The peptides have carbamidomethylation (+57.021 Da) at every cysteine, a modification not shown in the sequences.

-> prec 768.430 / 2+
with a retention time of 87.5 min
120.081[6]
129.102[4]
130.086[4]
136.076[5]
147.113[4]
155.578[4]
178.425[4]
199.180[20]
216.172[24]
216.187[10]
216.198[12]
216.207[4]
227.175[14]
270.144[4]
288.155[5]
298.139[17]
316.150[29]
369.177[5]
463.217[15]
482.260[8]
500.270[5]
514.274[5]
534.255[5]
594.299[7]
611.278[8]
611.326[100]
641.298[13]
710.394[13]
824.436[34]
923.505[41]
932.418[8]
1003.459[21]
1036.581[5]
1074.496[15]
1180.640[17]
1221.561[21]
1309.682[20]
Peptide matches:
  IIEGSIVNVPPQGGR (prob. 0.99)
Mods: none; Monoisotopic mass: 1534.8467 Da; Share of listed intensity explained: 54%; Precursor neutral mass: 1534.845 Da
Fragment ions: 199.180: a_2, 227.175: b_2, 482.260: b_5-18, 500.270: b_5, 514.274: y_5, 594.299: y_6-17, 611.326: y_6, 710.394: y_7, 824.436: y_8, 923.505: y_9, 1036.581: y_10, 1180.640: y_12, 1309.682: y_13

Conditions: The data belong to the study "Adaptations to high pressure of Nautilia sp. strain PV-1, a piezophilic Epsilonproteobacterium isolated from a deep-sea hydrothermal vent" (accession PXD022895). The sample originates from Nautilia sp. PV-1. Experimental condition: strain: PV-1; material: cells; genome: NZ_CP026530. The proteins had been digested by trypsin. These spectra were measured on Q Exactive HF.